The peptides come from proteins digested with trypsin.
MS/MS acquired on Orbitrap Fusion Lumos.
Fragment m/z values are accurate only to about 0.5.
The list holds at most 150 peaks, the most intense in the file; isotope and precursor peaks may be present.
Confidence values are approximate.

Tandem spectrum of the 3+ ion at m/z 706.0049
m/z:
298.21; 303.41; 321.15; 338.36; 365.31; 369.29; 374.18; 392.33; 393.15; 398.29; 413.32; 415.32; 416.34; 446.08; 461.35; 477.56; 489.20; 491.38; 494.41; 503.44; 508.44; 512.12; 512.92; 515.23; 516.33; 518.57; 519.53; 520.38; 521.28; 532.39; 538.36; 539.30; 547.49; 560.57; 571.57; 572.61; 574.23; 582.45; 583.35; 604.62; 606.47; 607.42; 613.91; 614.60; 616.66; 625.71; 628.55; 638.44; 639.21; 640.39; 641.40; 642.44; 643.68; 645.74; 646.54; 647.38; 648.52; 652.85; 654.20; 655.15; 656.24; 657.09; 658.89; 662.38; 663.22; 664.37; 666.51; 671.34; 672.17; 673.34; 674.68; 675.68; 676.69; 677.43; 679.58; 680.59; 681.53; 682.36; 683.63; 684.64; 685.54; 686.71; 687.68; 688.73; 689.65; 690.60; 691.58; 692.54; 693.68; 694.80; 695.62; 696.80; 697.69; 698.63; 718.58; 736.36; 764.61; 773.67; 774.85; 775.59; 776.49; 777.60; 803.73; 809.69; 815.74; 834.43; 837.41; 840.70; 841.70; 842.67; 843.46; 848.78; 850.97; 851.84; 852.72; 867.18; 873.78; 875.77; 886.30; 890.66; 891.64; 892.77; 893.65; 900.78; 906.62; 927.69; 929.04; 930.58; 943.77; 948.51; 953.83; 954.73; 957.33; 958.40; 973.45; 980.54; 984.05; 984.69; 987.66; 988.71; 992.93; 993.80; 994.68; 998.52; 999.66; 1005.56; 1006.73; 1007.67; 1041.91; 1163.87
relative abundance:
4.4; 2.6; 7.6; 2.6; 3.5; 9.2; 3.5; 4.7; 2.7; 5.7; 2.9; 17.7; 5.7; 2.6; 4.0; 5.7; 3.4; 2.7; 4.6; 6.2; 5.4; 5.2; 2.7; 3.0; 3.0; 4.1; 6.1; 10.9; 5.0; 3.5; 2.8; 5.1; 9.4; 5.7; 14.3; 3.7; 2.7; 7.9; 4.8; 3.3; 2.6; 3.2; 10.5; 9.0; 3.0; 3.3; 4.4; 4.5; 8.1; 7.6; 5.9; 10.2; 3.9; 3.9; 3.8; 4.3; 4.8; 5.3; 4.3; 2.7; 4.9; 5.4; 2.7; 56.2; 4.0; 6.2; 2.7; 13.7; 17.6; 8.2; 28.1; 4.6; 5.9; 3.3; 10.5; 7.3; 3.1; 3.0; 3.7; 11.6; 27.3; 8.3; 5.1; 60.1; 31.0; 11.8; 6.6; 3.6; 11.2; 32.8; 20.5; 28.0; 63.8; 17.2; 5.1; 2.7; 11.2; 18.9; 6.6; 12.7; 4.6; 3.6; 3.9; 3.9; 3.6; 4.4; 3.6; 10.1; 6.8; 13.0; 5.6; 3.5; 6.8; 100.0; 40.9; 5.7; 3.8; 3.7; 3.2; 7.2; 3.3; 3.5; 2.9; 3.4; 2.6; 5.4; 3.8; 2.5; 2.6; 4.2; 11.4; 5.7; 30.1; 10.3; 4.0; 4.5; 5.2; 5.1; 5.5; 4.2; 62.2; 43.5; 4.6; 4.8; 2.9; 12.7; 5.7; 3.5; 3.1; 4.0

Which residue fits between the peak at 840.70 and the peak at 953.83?
The gap comes to 113.13. The residue that fits is leucine or isoleucine (L/I), residue mass 113.08.

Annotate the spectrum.
415.32 = y(4), 416.34 = y(4) iso1, 547.49 = b(11)-H2O++, 571.57 = y(5), 572.61 = y(5) iso1, 613.91 = b(12)++, 639.21 = y(12)++, 642.44 = b(6), 662.38 = b(19)+++, 671.34 = b(13)++, 679.58 = y(13)-H2O++, 688.73 = y(13)++, 718.58 = y(6), 764.61 = b(15)-H2O++, 773.67 = b(15)++, 775.59 = y(7), 776.49 = y(7) iso1, 840.70 = b(8), 841.70 = b(8) iso1, 842.67 = b(16)-H2O++, 851.84 = b(16)++, 953.83 = b(9), 954.73 = b(9) iso1, 957.33 = b(18)++, 992.93 = b(19)++, 1005.56 = y(9), 1006.73 = y(9) iso1

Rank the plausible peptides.
- TGEEKPVVISADDGM[Oxidation]RPNAN (0.99)

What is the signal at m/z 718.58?
The signal at m/z 718.58 is annotated y(6): the last 6 residues (MRPNAN), charge 1+.

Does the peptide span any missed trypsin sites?
It has none.

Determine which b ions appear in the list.
b6, b8, b9, b12, b13, b15, b16, b18 and b19.

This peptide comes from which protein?
acetyl-CoA C-acyltransferase (SELMODRAFT_450889, D8QWD7), residues 250 to 269; the same sequence is also encoded elsewhere (other genes: 1).